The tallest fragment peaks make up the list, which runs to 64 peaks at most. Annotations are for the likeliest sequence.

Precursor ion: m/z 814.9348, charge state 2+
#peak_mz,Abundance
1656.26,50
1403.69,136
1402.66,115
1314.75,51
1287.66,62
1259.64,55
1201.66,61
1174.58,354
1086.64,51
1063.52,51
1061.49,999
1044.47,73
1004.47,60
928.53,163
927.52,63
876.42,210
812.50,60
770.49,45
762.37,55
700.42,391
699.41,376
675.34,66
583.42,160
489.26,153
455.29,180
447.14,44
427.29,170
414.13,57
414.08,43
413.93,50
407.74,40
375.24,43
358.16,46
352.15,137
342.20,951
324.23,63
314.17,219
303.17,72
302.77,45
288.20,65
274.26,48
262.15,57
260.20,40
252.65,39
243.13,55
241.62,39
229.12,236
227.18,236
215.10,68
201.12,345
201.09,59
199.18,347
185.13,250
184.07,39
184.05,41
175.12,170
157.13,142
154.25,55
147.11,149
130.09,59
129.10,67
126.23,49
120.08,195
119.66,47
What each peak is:
175.12: y1
199.18: a2
201.12: internal-LD-CO
227.18: b2
229.12: internal-LD
303.17: y3
342.20: b3
427.29: a4
455.29: b4
489.26: y4
675.34: y5
762.37: y6
876.42: y7
1004.47: y8
1044.47: y9-NH3
1061.49: y9
1174.58: y10
1287.66: y11
Best candidate: LLDLIGQNSWWGAR (99%)
Elemental formula: C75H113N21O20; Theoretical neutral mass: 1627.8471 Da; Error: +4.9 ppm; Explained intensity: 53%; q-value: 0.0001; Source protein: Krueppel homolog 2 (Kr-h2, Q9V447); Position in protein: 155-168; Taxon: Drosophila melanogaster; Precursor neutral mass: 1627.855 Da; Order not shown by the fragments: G12-A13

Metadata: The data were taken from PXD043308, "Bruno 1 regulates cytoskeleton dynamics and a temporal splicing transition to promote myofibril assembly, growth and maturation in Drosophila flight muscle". Sample organism: Drosophila melanogaster. The peptides result from digestion with trypsin. Mass spectrometer Q Exactive HF, fragmentation HCD.